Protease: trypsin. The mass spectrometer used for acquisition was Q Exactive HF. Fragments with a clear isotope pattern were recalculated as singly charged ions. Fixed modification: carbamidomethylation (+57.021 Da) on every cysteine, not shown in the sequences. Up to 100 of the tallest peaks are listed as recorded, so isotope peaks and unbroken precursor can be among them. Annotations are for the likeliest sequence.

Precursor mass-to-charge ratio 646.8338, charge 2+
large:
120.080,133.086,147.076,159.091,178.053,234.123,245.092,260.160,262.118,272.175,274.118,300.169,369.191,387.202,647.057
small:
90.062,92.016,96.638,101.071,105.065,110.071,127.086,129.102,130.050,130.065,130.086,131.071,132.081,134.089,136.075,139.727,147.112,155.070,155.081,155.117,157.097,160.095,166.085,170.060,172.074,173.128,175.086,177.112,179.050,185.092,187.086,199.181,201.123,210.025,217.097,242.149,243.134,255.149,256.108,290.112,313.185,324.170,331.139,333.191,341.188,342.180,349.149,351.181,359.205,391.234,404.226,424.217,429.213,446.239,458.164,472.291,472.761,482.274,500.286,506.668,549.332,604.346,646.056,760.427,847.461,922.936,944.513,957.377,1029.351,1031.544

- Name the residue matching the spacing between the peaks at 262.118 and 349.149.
  Between the peaks lies a gap of 87.031, matching serine (S), for which the residue mass is 87.032.

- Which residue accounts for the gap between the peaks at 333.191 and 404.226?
  Taking the difference yields 71.035, in agreement with alanine (A), residue mass 71.037.

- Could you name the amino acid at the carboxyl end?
  K = lysine.

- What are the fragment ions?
  m/z 120.080: F immonium
m/z 129.102: y(1)-18
m/z 130.086: y(1)-17
m/z 147.112: y(1)
m/z 159.091: W immonium
m/z 160.095: W immonium M+1
m/z 234.123: a(2)
m/z 245.092: b(2)-17
m/z 262.118: b(2)
m/z 331.139: b(3)-18
m/z 333.191: y(2)
m/z 349.149: b(3)
m/z 387.202: y(3)-17
m/z 404.226: y(3)
m/z 472.761: y(9)^2+
m/z 604.346: y(5)
m/z 760.427: y(7)
m/z 847.461: y(8)
m/z 944.513: y(9)
m/z 1031.544: y(10)

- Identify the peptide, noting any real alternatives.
  NFSPSGVTVAWK
Estimated confidence: very high

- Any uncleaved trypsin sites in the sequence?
  No, none.